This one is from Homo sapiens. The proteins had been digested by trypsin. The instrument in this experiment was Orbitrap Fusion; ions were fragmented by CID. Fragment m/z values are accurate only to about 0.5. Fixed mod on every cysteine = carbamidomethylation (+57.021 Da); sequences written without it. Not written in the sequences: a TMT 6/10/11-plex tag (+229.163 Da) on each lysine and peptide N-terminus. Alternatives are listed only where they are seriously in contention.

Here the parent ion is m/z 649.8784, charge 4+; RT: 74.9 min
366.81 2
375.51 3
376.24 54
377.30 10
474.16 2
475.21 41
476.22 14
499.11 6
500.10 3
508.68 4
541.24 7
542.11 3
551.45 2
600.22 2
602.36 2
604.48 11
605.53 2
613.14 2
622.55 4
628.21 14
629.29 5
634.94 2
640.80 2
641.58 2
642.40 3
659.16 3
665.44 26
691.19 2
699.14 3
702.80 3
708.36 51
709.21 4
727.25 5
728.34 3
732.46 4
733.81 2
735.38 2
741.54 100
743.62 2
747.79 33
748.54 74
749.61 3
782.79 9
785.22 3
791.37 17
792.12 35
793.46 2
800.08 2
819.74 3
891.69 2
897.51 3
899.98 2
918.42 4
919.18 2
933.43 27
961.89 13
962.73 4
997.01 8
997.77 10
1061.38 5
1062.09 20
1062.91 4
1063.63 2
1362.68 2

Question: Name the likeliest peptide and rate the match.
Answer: SLQELFLAHILSPWGAEVK - very strong

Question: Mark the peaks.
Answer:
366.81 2 ?
375.51 3 ?
376.24 54 y1
377.30 10 y1 isotope
474.16 2 ?
475.21 41 y2
476.22 14 y2 isotope
499.11 6 ?
500.10 3 ?
508.68 4 ?
541.24 7 b3-NH3
542.11 3 b3-NH3 isotope
551.45 2 ?
600.22 2 ?
602.36 2 ?
604.48 11 y3
605.53 2 y3 isotope
613.14 2 ?
622.55 4 ?
628.21 14 ?
629.29 5 ?
634.94 2 ?
640.80 2 ?
641.58 2 ?
642.40 3 ?
659.16 3 ?
665.44 26 ?
691.19 2 ?
699.14 3 ?
702.80 3 ?
708.36 51 ?
709.21 4 ?
727.25 5 ?
728.34 3 ?
732.46 4 y5
733.81 2 ?
735.38 2 ?
741.54 100 ?
743.62 2 ?
747.79 33 b11++
748.54 74 ?
749.61 3 ?
782.79 9 b12-H2O++ or b12-NH3++
785.22 3 ?
791.37 17 b12++
792.12 35 ?
793.46 2 ?
800.08 2 ?
819.74 3 ?
891.69 2 ?
897.51 3 ?
899.98 2 ?
918.42 4 y6
919.18 2 ?
933.43 27 b14++
961.89 13 b15++
962.73 4 ?
997.01 8 b16++
997.77 10 ?
1061.38 5 ?
1062.09 20 ?
1062.91 4 ?
1063.63 2 ?
1362.68 2 ?

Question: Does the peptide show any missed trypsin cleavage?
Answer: No missed sites.